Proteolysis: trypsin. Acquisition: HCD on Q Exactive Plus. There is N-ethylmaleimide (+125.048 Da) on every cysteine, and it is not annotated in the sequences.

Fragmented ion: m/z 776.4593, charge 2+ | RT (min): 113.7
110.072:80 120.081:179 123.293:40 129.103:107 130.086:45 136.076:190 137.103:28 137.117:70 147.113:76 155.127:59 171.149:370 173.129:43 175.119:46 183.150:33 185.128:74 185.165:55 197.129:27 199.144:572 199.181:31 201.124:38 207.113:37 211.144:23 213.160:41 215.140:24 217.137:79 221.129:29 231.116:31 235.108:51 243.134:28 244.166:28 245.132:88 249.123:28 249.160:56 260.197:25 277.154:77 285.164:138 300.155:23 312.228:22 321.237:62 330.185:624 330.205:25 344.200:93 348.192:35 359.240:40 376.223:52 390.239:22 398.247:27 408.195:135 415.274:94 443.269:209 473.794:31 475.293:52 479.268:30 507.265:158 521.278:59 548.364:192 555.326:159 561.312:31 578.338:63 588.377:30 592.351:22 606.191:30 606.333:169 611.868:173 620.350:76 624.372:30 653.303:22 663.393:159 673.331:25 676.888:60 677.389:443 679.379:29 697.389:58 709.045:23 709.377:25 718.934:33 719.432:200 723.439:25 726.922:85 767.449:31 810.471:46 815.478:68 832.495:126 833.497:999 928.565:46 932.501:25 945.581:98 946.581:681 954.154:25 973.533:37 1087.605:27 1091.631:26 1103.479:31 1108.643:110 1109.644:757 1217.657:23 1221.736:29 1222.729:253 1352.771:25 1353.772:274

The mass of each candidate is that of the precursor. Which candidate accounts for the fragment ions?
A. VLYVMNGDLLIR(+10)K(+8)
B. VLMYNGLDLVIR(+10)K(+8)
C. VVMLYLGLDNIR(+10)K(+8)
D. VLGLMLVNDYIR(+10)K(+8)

Candidate C: VVMLYLGLDNIR(+10)K(+8). b and y ions with a match: 9 for A, 6 for B, 18 for C and 4 for D.

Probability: 0.99
Peak annotations: 136.076 is Y immonium; 137.117 is y1-H2O; 155.127 is y1; 171.149 is a2; 199.144 is b2; 217.137 is internal-ML-CO; 231.116 is internal-VM; 245.132 is internal-ML; 249.160 is internal-LY-CO; 277.154 is internal-LY; 321.237 is y2; 330.185 is b3; 344.200 is internal-VML; 390.239 is internal-LYL; 408.195 is internal-MLY; 415.274 is a4; 443.269 is b4; 473.794 is y8^2; 507.265 is internal-VMLY; 521.278 is internal-MLYL; 548.364 is y4; 555.326 is y9^2; 578.338 is a5; 606.333 is b5; 611.868 is y10^2; 663.393 is y5; 677.389 is y11^2; 726.922 is y12^2; 767.449 is parent-H2O^2; 815.478 is y7-H2O; 833.497 is y7; 928.565 is y8-H2O; 946.581 is y8; 1091.631 is y9-H2O; 1109.644 is y9; 1222.729 is y10; 1353.772 is y11